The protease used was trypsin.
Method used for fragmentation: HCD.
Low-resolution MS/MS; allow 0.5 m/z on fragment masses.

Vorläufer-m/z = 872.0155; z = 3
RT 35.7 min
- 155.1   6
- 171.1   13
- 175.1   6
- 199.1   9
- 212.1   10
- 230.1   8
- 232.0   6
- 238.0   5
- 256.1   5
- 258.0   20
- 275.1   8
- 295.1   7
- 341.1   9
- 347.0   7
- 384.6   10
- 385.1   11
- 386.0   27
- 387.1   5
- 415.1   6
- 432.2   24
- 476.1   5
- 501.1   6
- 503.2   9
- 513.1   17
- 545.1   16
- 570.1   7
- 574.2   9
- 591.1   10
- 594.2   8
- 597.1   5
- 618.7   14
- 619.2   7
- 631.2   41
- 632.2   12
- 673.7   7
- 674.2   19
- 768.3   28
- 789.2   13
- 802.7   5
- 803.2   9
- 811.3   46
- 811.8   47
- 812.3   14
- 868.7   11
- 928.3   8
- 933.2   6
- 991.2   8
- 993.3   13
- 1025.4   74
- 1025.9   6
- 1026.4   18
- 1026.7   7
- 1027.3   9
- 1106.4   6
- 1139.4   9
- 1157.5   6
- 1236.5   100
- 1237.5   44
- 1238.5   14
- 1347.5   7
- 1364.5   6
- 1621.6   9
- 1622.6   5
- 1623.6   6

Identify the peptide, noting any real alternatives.
FGPTC[+57.0215]ADEDPC[+57.0215]QPNPC[+57.0215]HGAAPC[+57.0215]R, confident, 99%

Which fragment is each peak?
175.1: y_1, 384.6: y_7^2, 385.1: b_4-18, 415.1: y_3-17, 432.2: y_3, 503.2: y_4, 513.1: y_9^2, 545.1: b_5-18, 574.2: y_5, 618.7: y_11^2, 631.2: y_6, 632.2: y_6+i, 674.2: y_12-17^2 or y_12-18^2, 768.3: y_7, 811.8: y_14^2, 868.7: y_15^2, 928.3: y_8, 933.2: y_16^2, 991.2: y_17^2, 993.3: b_9, 1025.4: y_9, 1026.7: y_18^2, 1106.4: y_19^2, 1139.4: y_10, 1236.5: y_11, 1237.5: y_11+i, 1347.5: y_12-17, 1364.5: y_12, 1621.6: y_14, 1622.6: y_14+i

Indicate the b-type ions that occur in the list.
b9.

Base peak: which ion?
The ion at m/z 1236.5 is y_11, corresponding to the last 11 residues (PNPCHGAAPCR), charge 1+.

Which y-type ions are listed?
y1, y3, y4, y5, y6, y7, y8, y9, y10, y11, y12, y14, y15, y16, y17, y18 and y19.

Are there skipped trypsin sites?
No missed sites.